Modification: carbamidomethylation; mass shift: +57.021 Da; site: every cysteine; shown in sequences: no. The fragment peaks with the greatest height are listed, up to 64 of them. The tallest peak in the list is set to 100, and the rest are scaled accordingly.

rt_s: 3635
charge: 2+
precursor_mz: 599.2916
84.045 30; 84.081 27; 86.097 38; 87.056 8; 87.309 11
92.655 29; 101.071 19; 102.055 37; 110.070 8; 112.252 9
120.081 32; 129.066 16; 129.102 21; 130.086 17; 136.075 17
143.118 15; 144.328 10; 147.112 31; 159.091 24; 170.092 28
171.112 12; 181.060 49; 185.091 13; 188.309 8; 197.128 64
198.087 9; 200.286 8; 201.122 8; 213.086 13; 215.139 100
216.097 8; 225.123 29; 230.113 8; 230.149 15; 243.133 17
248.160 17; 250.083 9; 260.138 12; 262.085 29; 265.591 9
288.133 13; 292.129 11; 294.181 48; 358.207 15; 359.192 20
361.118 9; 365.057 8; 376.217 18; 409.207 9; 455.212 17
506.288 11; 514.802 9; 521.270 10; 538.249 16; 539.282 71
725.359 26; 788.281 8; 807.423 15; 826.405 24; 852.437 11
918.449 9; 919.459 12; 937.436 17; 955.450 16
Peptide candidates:
* ELETWYQTK: 99%
Chemical formula: C55H80N12O18
Mass error: -2.3 ppm
Bond coverage: 7 of 8
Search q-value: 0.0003
Protein: Keratin, type I cytoskeletal 13-like (LOC115576003, A0A671WE89)
Measured neutral mass: 1196.569 Da
Peaks accounted for: imm. E-H2O 84.045, imm. K-NH3 84.081, imm. L/I 86.097, imm. Q 101.071, a1 102.055, y1-H2O 129.102, y1-NH3 130.086, imm. Y 136.075, y1 147.112, imm. W 159.091, a2 215.139, b2-H2O 225.123, internal QT 230.113, y2-H2O 230.149, b2 243.133, y2 248.160, internal TW-CO 260.138, internal TW 288.133, internal YQ 292.129, y3-H2O 358.207, y3-NH3 359.192, y3 376.217, b4-H2O 455.212, y4-H2O 521.270, y4 539.282, y5 725.359, y6 826.405, y7-H2O 937.436, y7 955.450

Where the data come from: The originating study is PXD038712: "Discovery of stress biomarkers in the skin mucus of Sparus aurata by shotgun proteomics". Species: Sparus aurata. The sample: material: skin mucus; treatment: hypoxia. The protease used was trypsin. Note that the instrument was Q Exactive.